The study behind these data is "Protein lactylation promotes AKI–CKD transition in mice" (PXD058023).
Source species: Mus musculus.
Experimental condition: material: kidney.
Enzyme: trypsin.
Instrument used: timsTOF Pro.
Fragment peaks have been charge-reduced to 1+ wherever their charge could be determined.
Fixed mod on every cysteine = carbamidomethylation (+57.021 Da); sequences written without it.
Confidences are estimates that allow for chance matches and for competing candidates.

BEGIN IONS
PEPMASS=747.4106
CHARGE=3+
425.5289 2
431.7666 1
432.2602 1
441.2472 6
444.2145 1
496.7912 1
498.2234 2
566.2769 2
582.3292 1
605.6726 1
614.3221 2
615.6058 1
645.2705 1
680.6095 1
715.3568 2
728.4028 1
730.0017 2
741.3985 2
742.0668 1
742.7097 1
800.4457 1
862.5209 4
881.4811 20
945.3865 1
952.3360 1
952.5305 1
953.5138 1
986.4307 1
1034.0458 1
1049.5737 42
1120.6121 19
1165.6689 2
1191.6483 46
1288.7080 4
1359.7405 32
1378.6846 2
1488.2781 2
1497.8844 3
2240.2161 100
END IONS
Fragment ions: parent 2240.2161, b9 1191.6483, y10 1049.5737, b11 1359.7405, y8 881.4811, b8 1120.6121, y8(2+) 441.2472, b10 1288.7080, b6 862.5209, y13 1378.6846, y5 614.3221, parent-H2O(3+) 741.3985, y9 952.5305, y18-NH3(2+) 1034.0458, b6(2+) 431.7666
Putative peptide: RHQK[+86.0368]IIEEAPAPGINPEVR
Assignment confidence: unlikely, 35%
Could also be: something else - likely, 65%
Measured neutral mass: 2239.210 Da